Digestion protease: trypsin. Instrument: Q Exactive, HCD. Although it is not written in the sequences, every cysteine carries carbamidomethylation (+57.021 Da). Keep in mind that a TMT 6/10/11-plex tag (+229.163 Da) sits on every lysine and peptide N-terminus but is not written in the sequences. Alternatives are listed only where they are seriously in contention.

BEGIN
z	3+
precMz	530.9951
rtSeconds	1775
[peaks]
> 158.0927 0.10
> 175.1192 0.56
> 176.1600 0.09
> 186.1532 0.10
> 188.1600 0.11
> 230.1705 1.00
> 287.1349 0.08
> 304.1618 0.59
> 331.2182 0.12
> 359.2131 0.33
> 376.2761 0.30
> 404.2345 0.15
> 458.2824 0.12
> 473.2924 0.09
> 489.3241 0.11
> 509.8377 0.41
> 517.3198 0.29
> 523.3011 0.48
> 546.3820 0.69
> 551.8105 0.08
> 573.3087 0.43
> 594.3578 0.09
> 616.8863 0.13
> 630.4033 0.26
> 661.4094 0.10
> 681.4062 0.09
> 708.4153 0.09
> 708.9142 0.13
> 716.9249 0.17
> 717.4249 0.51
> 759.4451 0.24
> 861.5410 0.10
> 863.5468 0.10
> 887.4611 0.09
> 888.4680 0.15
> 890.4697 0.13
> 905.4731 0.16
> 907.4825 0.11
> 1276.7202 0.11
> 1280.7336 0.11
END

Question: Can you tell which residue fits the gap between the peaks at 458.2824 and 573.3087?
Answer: The distance between the peaks is 115.0263, which fits the residue mass of aspartate (D), 115.0269.

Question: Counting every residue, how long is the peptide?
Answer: Length: 8 residues.

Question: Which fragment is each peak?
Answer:
- whole tag, 230.1705
- y3, 546.3820
- b5^2+, 523.3011
- b3, 573.3087
- y5^2+, 509.8377
- b1, 359.2131
- y1, 376.2761
- y7^2+, 616.8863
- b2, 458.2824
- a1, 331.2182
- y4, 661.4094
- b6^2+, 551.8105

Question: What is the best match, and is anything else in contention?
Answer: EVDKDGLK (prob. 99%)

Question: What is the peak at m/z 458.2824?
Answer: At m/z 458.2824 the ion is b2, which denotes the first 2 residues (EV), charge 1+.